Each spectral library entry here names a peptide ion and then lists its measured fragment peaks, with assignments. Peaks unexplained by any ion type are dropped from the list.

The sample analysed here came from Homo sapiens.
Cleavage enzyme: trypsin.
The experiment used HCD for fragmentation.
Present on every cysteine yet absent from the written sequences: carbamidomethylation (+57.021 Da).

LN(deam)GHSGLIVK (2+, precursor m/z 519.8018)
(110.072 15) (imm. H)
(129.103 43) (y1-H2O)
(130.087 39) (y1-NH3)
(147.113 72) (y1)
(195.088 16) (internal GH)
(246.182 50) (y2)
(310.116 14) (internal N(deam)GH)
(368.229 15) (y7-H2O²⁺)
(371.228 13) (internal SGLI)
(377.236 30) (y7²⁺)
(396.742 18) (y8-H2O²⁺)
(405.746 53) (y8²⁺)
(454.255 33) (y9-H2O²⁺)
(463.259 100) (y9²⁺)
(510.797 19) (precursor-H2O²⁺)
(529.372 22) (y5)
(549.245 15) (b6-H2O)
(567.252 22) (b6)
(616.404 60) (y6)
(662.327 30) (b7-H2O)
(680.337 59) (b7)
(753.464 11) (y7)
(775.406 24) (b8-H2O)
(793.417 33) (b8)
(810.484 17) (y8)
(925.513 34) (y9)
Confidence: 0.99